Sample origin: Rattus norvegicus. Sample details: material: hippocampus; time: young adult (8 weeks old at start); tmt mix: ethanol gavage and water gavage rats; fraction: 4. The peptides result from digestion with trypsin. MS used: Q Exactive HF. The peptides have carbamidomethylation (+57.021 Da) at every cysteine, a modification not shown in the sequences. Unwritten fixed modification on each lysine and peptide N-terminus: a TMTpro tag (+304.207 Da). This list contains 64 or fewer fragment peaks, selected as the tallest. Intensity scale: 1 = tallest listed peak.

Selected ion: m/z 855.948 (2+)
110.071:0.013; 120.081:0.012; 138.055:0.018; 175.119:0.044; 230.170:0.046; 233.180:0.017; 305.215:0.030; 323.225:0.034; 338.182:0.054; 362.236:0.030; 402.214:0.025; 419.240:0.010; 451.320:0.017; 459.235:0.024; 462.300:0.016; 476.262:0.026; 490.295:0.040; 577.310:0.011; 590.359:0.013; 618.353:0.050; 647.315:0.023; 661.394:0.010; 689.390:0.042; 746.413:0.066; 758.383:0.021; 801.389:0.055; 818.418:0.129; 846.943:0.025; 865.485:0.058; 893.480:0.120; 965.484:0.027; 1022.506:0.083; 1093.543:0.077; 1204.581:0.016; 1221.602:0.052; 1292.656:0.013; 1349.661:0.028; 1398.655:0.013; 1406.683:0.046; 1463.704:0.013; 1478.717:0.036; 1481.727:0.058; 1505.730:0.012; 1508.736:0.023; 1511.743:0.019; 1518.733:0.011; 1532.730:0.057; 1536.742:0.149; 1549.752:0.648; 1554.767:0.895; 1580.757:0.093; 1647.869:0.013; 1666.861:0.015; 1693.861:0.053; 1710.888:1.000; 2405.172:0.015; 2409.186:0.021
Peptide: GQQAGFPGSTGPFR (99%)
Mods: only the fixed ones | Elemental formula: C70[13C]7H116N20[15N]2O22 | Matched intensity: 47% | Bond coverage: 10 of 13 | Protein: E3 ubiquitin-protein ligase RNF34 (Rnf34, Q6AYH3) | Protein's organism: Rattus norvegicus | Order taken from the database: P7-S9, P12-F13
Peak labels:
120.081	immonium F
175.119	y1
305.215	whole tag
362.236	b1
402.214	y3-NH3
419.240	y3
459.235	y4-NH3
462.300	a2
476.262	y4
490.295	b2
577.310	y5
590.359	a3
618.353	b3
647.315	y6-NH3
661.394	a4
689.390	b4
746.413	b5
801.389	y8-NH3
818.418	y8
846.943	parent-H2O^2
865.485	a6
893.480	b6
965.484	y9
1022.506	y10
1093.543	y11
1204.581	y12-NH3
1221.602	y12
1292.656	b11
1349.661	y13
1710.888	parent